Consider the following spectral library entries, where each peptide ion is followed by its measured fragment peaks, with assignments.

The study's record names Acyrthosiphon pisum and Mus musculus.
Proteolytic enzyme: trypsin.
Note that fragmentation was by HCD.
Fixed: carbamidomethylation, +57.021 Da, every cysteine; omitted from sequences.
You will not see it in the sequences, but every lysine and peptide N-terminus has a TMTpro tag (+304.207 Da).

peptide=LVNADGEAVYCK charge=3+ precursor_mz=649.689
110.071 : 267
120.081 : 182
136.076 : 696 <imm Y>
143.118 : 80
145.061 : 105
175.119 : 124
175.144 : 82
181.097 : 124
186.087 : 90 <NA internal>
187.071 : 132 <AD internal>
230.170 : 194
302.099 : 229 <DGE internal>
305.215 : 244 <cleaved tag>
306.179 : 138 <y2 2+>
351.727 : 144
373.136 : 116 <ADGE internal>
388.288 : 144
390.304 : 81 <a1>
418.299 : 570 <b1>
437.751 : 74
451.320 : 918 <y1>
493.760 : 89
517.367 : 588 <b2>
548.372 : 72
564.404 : 90
611.351 : 977 <y2>
631.410 : 809 <b3>
674.452 : 75 <a4>
694.351 : 80
702.447 : 722 <b4>
764.484 : 152
774.414 : 1000 <y3>
817.474 : 273 <b5>
873.484 : 179 <y4>
874.496 : 424 <b6>
944.521 : 72 <y5>
1003.539 : 332 <b7>
1046.581 : 73 <a8>
1074.576 : 436 <b8>
1173.645 : 87 <b9>
Estimated confidence: high, 99%

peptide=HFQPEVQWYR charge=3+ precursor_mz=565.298
110.071 : 272 <imm H>
120.081 : 1000 <imm F>
136.076 : 121 <imm Y>
159.092 : 64 <imm W>
165.102 : 80
175.119 : 209 <y1>
199.108 : 97 <PE-CO internal>
207.643 : 249
221.640 : 181 <b1 2+>
227.103 : 169 <PE internal>
230.170 : 92
281.177 : 50
295.175 : 55 <b2 2+>
303.688 : 191
305.215 : 160 <cleaved tag>
326.171 : 57 <PEV internal>
338.182 : 64 <y2>
345.206 : 68
359.204 : 164 <b3 2+>
388.288 : 61
414.279 : 260 <a1>
441.270 : 51
442.273 : 966 <b1>
451.320 : 193
454.230 : 65 <QPEV internal>
524.261 : 116 <y3>
548.337 : 60
550.389 : 82
561.347 : 137 <a2>
589.342 : 343 <b2>
635.293 : 52 <y4-NH3>
652.320 : 196 <y4>
717.400 : 131 <b3>
751.388 : 334 <y5>
755.859 : 100
862.421 : 59 <y6-H2O>
880.431 : 212 <y6>
960.460 : 49 <y7-NH3>
977.484 : 900 <y7>
1088.517 : 135 <y8-NH3>
Estimated confidence: high, 99%

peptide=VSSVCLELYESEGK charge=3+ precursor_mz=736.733
110.071 : 175
120.081 : 150
136.076 : 225 <imm Y>
175.119 : 198
210.025 : 58
230.170 : 114
243.134 : 66
305.215 : 112 <cleaved tag>
326.183 : 71
343.209 : 1000
373.722 : 87
388.288 : 110
403.165 : 64 <CLE internal>
419.227 : 77
430.264 : 68
451.320 : 188 <y1>
475.769 : 57
508.342 : 310 <y2>
520.187 : 58
578.347 : 84 <b3>
582.361 : 71
637.384 : 103 <y3>
677.416 : 296 <b4>
724.417 : 213 <y4>
746.437 : 144
750.451 : 127
810.468 : 75
837.446 : 314 <b5>
845.542 : 84
853.459 : 102 <y5>
950.531 : 86 <b6>
1016.523 : 62 <y6>
1079.574 : 259 <b7>
1130.676 : 605
1192.658 : 61 <b8>
1243.713 : 66
1311.741 : 134
1314.752 : 143
1316.757 : 255
1317.759 : 484
Estimated confidence: high, 99%

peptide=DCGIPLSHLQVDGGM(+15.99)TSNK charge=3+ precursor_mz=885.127
110.071 : 257 <imm H>
230.170 : 61
262.151 : 43
298.176 : 34 <PLS internal>
305.214 : 39 <cleaved tag>
420.241 : 43 <b1>
433.273 : 64
451.320 : 51 <y1>
565.364 : 38 <y2>
578.809 : 43
583.801 : 75 <b8-H2O 2+>
592.807 : 79 <b8 2+>
637.294 : 94 <b3>
649.348 : 68 <b9 2+>
652.395 : 77 <y3>
713.378 : 83 <b10 2+>
722.383 : 104 <a4>
750.377 : 386 <b4>
753.443 : 57 <y4>
794.953 : 40
810.939 : 54
818.431 : 42
853.465 : 1000
864.126 : 42
877.952 : 44
950.523 : 77 <y7-CH4SO>
960.515 : 83 <b6>
1014.521 : 36 <y7>
1029.538 : 66 <b7-H2O>
1047.547 : 124 <b7>
1065.550 : 76 <y8-CH4SO>
1077.536 : 31
1129.548 : 37 <y8>
1160.574 : 43
1164.619 : 48 <y9-CH4SO>
1273.657 : 51
1292.678 : 33 <y10-CH4SO>
1549.804 : 243
1550.802 : 253
1613.801 : 84
Estimated confidence: high, 99%